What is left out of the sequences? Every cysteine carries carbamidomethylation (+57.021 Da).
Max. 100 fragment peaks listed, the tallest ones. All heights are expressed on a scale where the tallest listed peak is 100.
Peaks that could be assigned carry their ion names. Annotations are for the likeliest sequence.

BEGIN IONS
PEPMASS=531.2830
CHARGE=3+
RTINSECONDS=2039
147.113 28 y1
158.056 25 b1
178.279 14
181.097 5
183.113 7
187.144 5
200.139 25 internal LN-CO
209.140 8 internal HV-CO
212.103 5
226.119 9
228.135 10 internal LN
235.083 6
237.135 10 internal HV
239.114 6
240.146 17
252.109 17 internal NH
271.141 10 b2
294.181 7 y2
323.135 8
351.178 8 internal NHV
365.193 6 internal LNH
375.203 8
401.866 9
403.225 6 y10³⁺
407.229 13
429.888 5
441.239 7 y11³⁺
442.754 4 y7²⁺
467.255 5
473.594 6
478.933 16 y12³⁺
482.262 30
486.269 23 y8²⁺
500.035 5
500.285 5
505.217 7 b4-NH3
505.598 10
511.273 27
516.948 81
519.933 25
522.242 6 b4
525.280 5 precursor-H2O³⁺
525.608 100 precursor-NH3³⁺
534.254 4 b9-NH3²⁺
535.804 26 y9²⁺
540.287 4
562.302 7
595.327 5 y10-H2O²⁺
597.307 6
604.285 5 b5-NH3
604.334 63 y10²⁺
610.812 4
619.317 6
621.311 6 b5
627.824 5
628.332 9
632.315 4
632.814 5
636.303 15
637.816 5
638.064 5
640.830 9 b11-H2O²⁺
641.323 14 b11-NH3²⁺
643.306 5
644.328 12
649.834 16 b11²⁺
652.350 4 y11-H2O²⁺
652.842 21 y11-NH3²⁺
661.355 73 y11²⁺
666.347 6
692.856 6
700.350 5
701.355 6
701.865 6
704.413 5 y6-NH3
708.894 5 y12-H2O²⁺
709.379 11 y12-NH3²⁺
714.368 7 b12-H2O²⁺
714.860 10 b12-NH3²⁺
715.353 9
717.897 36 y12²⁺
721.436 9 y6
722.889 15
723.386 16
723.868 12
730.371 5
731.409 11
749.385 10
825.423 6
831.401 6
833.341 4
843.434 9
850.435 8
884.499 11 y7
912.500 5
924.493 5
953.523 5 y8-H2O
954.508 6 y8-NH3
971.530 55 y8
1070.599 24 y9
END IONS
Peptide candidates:
* [Carbamyl]-NLNHVSYGRLTFK | 85%
Mods: carbamylation on the N-terminus; Theoretical neutral mass: 1590.8267 Da; Mass error: +0.3 ppm; Share of listed intensity explained: 58%; Bond coverage: 9 of 12; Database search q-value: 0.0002; Residues the ladder does not order: G8-T11

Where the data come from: The study covers Homo sapiens and Mus musculus. The sample: genotype: JMJD5 wild type. Enzyme used for proteolysis: trypsin. The spectra come from Orbitrap Fusion Lumos, and fragmentation was by HCD.